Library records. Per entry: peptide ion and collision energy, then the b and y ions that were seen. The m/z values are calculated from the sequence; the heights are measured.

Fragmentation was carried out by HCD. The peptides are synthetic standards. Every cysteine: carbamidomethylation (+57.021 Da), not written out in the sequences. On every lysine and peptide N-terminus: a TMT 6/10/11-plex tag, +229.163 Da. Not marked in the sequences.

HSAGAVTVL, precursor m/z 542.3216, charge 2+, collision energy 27
	231.170  0.235 = y2
	327.182  0.265 = b5²⁺
	332.218  0.059 = y3
	376.716  0.471 = b6²⁺
	427.240  1.000 = b7²⁺
	476.774  0.147 = b8²⁺
	525.298  0.029 = b3
	653.357  0.177 = b5
	752.425  0.265 = b6
	853.473  0.206 = b7

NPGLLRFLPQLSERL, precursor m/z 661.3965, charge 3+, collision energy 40
	132.102  0.060 = y1
	288.203  0.350 = y2
	344.213  1.000 = b1
	417.246  0.050 = y3
	421.740  0.080 = y7²⁺
	440.782  0.350 = b6²⁺
	498.287  0.410 = b3
	504.278  0.210 = y4
	514.316  0.180 = b7²⁺
	570.858  0.380 = b8²⁺
	611.371  0.710 = b4
	617.362  0.180 = y5
	619.385  0.060 = b9²⁺
	629.867  0.050 = y10²⁺
	683.414  0.550 = b10²⁺
	724.456  0.200 = b5
	739.956  0.120 = b11²⁺
	745.420  0.110 = y6
	783.472  0.100 = b12²⁺
	819.988  0.220 = y14²⁺
	842.473  0.910 = y7
	847.993  0.210 = b13²⁺
	955.557  0.160 = y8
	1102.625  0.180 = y9

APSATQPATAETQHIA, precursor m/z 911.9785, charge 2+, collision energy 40
	203.139  0.020 = y2
	301.207  0.550 = b1
	340.198  0.160 = y3
	398.260  0.030 = b2
	471.238  0.010 = y9²⁺
	485.292  0.100 = b3
	556.329  0.250 = b4
	657.377  0.320 = b5
	785.435  1.000 = b6
	882.488  0.020 = b7
	953.525  0.140 = b8
	1038.521  0.010 = y10
	1054.573  0.080 = b9
	1125.610  0.030 = b10
	1254.653  0.040 = b11
	1338.665  0.010 = y13
	1355.700  0.040 = b12
	1483.759  0.040 = b13

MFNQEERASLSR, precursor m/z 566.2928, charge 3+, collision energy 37
	175.119  0.670 = y1
	262.151  0.110 = y2
	345.206  0.340 = y6²⁺
	361.211  0.460 = b1
	375.235  0.100 = y3
	409.728  1.000 = y7²⁺
	462.267  0.320 = y4
	474.249  0.050 = y8²⁺
	508.279  0.400 = b2
	533.304  0.530 = y5
	538.278  0.060 = y9²⁺
	582.787  0.160 = b7²⁺
	595.300  0.080 = y10²⁺
	618.306  0.040 = b8²⁺
	622.322  0.410 = b3
	661.822  0.340 = b9²⁺
	668.834  0.290 = y11²⁺
	689.405  0.040 = y6
	718.364  0.240 = b10²⁺
	750.381  0.280 = b4
	761.880  0.440 = b11²⁺
	818.448  0.020 = y7
	879.423  0.360 = b5
	1008.466  0.100 = b6

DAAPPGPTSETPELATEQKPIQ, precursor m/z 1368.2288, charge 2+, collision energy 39
	147.076  0.040 = y1
	260.160  0.030 = y2
	345.197  0.640 = b1
	357.213  0.060 = y3
	416.234  0.980 = b2
	487.271  1.000 = b3
	584.324  0.210 = b4
	681.377  0.010 = b5
	714.471  0.130 = y4
	738.398  0.060 = b6
	842.530  0.050 = y5
	936.499  0.010 = b8
	971.572  0.030 = y6
	1072.620  0.050 = y7
	1076.570  0.020 = y18²⁺
	1125.097  0.100 = y19²⁺
	1143.657  0.040 = y8
	1152.573  0.020 = b10
	1190.126  0.010 = b19²⁺
	1253.621  0.020 = b11
	1256.741  0.020 = y9
	1482.837  0.060 = y11
	1583.884  0.010 = y12

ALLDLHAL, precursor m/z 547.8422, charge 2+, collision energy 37
	132.102  0.010 = y1
	203.139  0.020 = y2
	301.207  0.050 = b1
	340.198  0.100 = y3
	341.200  0.020 = y6²⁺
	414.291  0.090 = b2
	446.776  0.160 = b6²⁺
	453.282  0.030 = y4
	482.295  0.040 = b7²⁺
	527.375  0.070 = b3
	642.402  1.000 = b4
	755.486  0.620 = b5

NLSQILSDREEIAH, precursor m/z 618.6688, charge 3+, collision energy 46
	156.077  1.000 = y1
	227.114  0.130 = y2
	340.198  0.010 = y3
	344.213  0.330 = b1
	457.297  0.190 = b2
	544.329  0.180 = b3
	628.862  0.040 = b9²⁺
	672.388  0.250 = b4
	693.383  0.030 = b10²⁺
	754.384  0.010 = y6
	757.904  0.080 = b11²⁺
	785.472  0.110 = b5
	814.446  0.020 = b12²⁺
	898.556  0.030 = b6
	956.443  0.020 = y8
	1069.527  0.020 = y9
	1100.615  0.020 = b8

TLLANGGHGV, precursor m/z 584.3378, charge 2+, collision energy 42
	118.086  0.020 = y1
	175.108  0.030 = y2
	312.167  0.450 = y3
	331.218  0.520 = b1
	369.188  0.060 = y4
	426.210  0.070 = y5
	444.302  0.820 = b2
	497.288  0.050 = b8²⁺
	525.798  0.100 = b9²⁺
	540.253  0.050 = y6
	557.386  0.960 = b3
	611.290  0.070 = y7
	628.423  0.630 = b4
	742.466  0.360 = b5
	799.488  0.520 = b6
	856.509  1.000 = b7

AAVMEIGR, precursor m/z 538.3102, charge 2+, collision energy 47
	175.119  0.770 = y1
	232.140  0.210 = y2
	301.207  0.380 = b1
	345.224  0.440 = y3
	372.244  0.720 = b2
	471.313  1.000 = b3
	474.267  0.060 = y4
	602.353  0.580 = b4
	605.308  0.080 = y5
	704.376  0.070 = y6
	731.396  0.380 = b5
	775.413  0.080 = y7

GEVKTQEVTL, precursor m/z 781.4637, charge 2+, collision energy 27
	233.150  0.030 = y2
	287.192  0.020 = b1
	416.234  0.070 = b2
	487.308  0.040 = b5²⁺
	515.303  0.040 = b3
	551.337  0.100 = b6²⁺
	615.858  0.560 = b7²⁺
	665.393  1.000 = b8²⁺
	715.916  0.660 = b9²⁺
	872.561  0.020 = b4
	1047.625  0.020 = y7
	1146.693  0.020 = y8

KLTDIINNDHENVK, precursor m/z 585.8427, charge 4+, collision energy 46
	294.218  0.040 = b1²⁺
	350.760  0.030 = b2²⁺
	376.276  0.210 = y1
	401.284  0.030 = b3²⁺
	428.248  0.010 = y5²⁺
	458.797  1.000 = b4²⁺
	475.344  0.080 = y2
	515.339  0.230 = b5²⁺
	571.881  0.090 = b6²⁺
	587.428  0.030 = b1
	589.387  0.130 = y3
	628.903  0.070 = b7²⁺
	685.924  0.020 = b8²⁺
	718.430  0.090 = y4
	743.438  0.060 = b9²⁺
	855.489  0.010 = y5
	916.587  0.090 = b4
	1029.671  0.020 = b5